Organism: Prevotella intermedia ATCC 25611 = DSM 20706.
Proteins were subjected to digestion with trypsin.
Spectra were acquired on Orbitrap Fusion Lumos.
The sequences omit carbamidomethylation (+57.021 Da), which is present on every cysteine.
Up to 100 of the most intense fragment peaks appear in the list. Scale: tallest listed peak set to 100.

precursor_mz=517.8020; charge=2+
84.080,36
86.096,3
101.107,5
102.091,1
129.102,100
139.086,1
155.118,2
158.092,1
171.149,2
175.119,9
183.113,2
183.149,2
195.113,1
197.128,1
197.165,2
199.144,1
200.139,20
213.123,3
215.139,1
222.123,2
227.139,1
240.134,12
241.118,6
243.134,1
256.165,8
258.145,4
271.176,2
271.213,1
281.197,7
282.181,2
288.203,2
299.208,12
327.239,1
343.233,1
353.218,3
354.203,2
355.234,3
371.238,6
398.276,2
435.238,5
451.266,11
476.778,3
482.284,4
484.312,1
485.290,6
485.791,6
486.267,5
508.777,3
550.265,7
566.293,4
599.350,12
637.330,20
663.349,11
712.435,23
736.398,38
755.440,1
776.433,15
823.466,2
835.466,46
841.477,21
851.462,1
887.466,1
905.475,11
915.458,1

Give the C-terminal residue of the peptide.
Residue: arginine (R).

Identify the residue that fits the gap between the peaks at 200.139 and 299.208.
The two peaks differ by 99.069; this matches valine (V), residue mass 99.068.

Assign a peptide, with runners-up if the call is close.
AKVVADYLR
Assignment confidence: very high
Alternative assignments: none found

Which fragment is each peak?
y7	835.466
y6	736.398
imm K-NH3	84.080
b2	200.139
y5	637.330
b3	299.208
y3	451.266
y1	175.119
b3-H2O	281.197
imm K	101.107
y8++	482.284
y4	566.293
imm L/I	86.096
b2-NH3	183.113
y2-NH3	271.176
b4	398.276
y2	288.203
b3-NH3	282.181
y1-NH3	158.092
internal KVV	327.239
a3	271.213
Probable co-eluting peptide: KEIIDM[Oxidation]LR, charge 2, m/z 517.29; its peaks: b2 258.145, y3 435.238, b4 484.312, y4 550.265, y5 663.349, y6 776.433, y7 905.475